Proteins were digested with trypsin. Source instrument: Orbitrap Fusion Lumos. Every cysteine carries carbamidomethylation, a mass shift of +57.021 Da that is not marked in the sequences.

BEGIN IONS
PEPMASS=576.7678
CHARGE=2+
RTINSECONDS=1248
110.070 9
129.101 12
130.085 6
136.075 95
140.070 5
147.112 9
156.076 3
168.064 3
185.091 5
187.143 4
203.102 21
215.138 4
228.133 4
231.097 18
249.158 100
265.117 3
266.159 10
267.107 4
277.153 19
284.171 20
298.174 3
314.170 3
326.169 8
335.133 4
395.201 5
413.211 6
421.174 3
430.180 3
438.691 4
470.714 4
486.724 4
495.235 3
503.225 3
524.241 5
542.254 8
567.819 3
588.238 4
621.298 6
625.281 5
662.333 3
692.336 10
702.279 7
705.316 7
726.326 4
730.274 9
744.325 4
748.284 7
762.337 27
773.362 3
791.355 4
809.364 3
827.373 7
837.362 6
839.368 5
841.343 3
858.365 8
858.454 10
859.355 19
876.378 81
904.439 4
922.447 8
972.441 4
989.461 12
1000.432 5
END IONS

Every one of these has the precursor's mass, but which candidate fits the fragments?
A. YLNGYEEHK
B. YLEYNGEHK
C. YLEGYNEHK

Final answer: A, YLNGYEEHK. b and y ions matched: 11 for A, 8 for B and 8 for C.

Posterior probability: 0.99
Fragment assignments:
110.070 → Imm-H
129.101 → y1-H2O
130.085 → y1-NH3
136.075 → Imm-Y
147.112 → y1
228.133 → internal LN
249.158 → a2
266.159 → y2-H2O
267.107 → internal EH
277.153 → b2
284.171 → y2
335.133 → internal NGY
395.201 → y3-H2O
413.211 → y3
430.180 → y7-NH3^2
438.691 → y7^2
486.724 → y8-NH3^2
495.235 → y8^2
524.241 → y4-H2O
542.254 → y4
705.316 → y5
744.325 → y6-H2O
762.337 → y6
858.365 → y7-H2O
859.355 → y7-NH3
876.378 → y7
972.441 → y8-NH3
989.461 → y8